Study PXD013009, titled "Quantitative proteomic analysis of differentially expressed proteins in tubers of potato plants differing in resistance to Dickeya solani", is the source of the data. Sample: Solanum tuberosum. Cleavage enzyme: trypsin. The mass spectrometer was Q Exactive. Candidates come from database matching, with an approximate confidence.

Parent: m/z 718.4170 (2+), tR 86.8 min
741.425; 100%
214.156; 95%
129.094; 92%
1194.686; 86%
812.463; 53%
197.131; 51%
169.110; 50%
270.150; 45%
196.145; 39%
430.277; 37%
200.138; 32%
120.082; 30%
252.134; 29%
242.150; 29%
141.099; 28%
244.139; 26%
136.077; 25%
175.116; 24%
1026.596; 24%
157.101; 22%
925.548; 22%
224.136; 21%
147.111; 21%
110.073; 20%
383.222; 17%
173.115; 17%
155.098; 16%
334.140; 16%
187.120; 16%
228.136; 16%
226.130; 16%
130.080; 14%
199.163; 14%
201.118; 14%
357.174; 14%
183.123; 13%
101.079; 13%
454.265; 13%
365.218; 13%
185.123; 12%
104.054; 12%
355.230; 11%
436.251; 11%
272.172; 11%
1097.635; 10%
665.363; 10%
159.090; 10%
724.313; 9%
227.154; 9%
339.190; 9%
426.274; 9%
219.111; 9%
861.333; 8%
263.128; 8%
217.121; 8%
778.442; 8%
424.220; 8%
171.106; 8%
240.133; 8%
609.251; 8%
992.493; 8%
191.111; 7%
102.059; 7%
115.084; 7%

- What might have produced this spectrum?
  * QIPATLAPVDALAR: 0.99

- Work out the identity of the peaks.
  741.425 [y7], 214.156 [a2], 1194.686 [y12], 812.463 [y8], 430.277 [y4], 242.150 [b2], 175.116 [y1], 1026.596 [y10], 925.548 [y9], 224.136 [b2-H2O], 454.265 [internal PATLA], 1097.635 [y11]

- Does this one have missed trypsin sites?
  None.

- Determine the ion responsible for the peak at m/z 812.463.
  The identity of the m/z 812.463 peak is y8: the last 8 residues (APVDALAR), charge 1+.